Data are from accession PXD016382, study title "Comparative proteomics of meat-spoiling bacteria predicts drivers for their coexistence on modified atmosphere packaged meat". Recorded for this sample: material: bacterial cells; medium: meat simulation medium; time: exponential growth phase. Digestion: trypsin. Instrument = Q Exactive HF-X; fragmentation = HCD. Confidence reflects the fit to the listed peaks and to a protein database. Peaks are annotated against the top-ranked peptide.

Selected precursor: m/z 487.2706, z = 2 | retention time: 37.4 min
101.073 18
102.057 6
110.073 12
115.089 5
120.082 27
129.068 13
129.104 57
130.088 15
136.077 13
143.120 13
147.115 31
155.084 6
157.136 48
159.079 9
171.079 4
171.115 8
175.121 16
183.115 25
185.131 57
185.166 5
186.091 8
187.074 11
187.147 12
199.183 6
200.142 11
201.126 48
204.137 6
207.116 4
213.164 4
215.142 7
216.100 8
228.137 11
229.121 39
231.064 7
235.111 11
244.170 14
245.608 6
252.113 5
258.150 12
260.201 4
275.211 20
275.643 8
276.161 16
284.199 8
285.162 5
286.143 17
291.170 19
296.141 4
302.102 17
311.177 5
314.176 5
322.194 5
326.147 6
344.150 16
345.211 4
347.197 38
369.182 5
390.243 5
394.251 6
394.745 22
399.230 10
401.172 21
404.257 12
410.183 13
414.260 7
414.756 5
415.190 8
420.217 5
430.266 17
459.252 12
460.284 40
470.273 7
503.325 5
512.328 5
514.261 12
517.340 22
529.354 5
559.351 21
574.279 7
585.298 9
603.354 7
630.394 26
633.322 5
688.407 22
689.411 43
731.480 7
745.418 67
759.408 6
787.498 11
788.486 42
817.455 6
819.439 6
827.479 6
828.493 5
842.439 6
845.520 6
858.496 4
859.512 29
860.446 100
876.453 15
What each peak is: E immonium (102.06), y1-H2O+ (129.10), y1-NH3+ (130.09), y1+ (147.12), a2+ (201.13), b2+ (229.12), y2-H2O+ (258.15), y2+ (276.16), int(AVL) (284.20), int(DAV) (286.14), int(DDA) (302.10), int(LAE) (314.18), b3+ (344.15), y3+ (347.20), int(DAVL) (399.23), int(DDAV) (401.17), b4+ (415.19), y4+ (460.28), b5+ (514.26), y5+ (559.35), y6+ (630.39), y7+ (745.42), y8-H2O+ (842.44), y8+ (860.45)
Peptide candidates:
* IDDAVLAEK (confident)
Modifications: none | Formula: C42H72N10O16 | Error: +14.2 ppm | Matched intensity: 42% | Measured neutral mass: 972.527 Da | Order not shown by the fragments: none
Probably mixed in: TGHNPADFTSQNVDHFR, 4+, precursor 486.48. Ions: b2+ (159.08), y1+ (175.12), b3+ (296.14), y2+ (322.19), b4+ (410.18), y3+ (459.25), y4+ (574.28)